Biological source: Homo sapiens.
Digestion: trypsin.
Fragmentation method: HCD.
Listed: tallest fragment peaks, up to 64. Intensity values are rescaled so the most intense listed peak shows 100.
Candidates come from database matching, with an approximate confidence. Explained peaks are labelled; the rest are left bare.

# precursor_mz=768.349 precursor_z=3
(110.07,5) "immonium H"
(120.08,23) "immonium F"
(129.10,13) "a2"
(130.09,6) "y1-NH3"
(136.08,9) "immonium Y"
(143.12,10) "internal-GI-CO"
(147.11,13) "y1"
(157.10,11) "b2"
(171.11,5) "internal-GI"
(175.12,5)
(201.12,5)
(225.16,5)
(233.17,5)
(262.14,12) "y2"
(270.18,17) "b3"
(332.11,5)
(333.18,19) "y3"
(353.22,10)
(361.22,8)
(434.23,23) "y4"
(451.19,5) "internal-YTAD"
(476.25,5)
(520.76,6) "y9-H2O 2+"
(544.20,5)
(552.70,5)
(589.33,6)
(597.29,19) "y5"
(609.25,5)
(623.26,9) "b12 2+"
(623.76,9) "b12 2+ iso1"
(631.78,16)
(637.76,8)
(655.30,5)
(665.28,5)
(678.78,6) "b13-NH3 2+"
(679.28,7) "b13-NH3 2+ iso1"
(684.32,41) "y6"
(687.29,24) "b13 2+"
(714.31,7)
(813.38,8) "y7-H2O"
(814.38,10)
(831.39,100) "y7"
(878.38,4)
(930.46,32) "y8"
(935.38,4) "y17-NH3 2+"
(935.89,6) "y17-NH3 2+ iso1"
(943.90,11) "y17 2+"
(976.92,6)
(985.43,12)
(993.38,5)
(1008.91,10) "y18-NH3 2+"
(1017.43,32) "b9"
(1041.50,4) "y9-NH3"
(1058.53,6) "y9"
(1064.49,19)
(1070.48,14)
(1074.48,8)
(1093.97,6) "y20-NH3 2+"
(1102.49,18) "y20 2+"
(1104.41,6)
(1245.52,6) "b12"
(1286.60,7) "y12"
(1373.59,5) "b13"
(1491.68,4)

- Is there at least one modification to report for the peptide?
  Yes, the peptide has deamidation on N5 and carbamidomethylation on C6.

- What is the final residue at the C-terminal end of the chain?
  K (lysine).

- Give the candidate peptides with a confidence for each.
  VGIFN(deam)C(cam)HGMGGNQVFSYTADK (probable)

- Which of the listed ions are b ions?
  b2, b3, b9, b12 and b13.

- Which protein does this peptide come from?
  Polypeptide N-acetylgalactosaminyltransferase 13 (GALNT13, Q8IUC8), residues 453 to 473.

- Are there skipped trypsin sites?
  No, none.

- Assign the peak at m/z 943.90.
  Ion: y17 2+. m/z: 943.90. Corresponds to the last 17 residues (NCHGMGGNQVFSYTADK), charge 2+.